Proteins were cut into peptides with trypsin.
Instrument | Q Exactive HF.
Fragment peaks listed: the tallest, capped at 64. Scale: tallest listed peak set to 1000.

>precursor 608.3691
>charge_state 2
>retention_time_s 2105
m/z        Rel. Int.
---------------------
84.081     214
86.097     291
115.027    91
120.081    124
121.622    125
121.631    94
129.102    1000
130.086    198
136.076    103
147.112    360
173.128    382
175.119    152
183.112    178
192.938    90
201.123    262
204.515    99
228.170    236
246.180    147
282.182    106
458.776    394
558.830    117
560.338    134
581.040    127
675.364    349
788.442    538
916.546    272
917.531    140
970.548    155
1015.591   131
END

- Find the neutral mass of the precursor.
  Computed: 1214.724 Da. Method: (m/z − 1.00728) × 2.

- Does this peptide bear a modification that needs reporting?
  None.

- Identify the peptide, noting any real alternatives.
  VTVKIDSLNVK
Confidence: 99%
Other contenders: n/a

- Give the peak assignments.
  y1-H2O	129.102
y7	788.442
y8^2	458.776
a2	173.128
y1	147.112
y6	675.364
immonium L/I	86.097
y8	916.546
b2	201.123
y2-H2O	228.170
immonium K-NH3	84.081
y1-NH3	130.086
b2-H2O	183.112
b9	970.548
y2	246.180
y5	560.338
y10^2	558.830
b3-H2O	282.182

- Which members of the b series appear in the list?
  b2 and b9.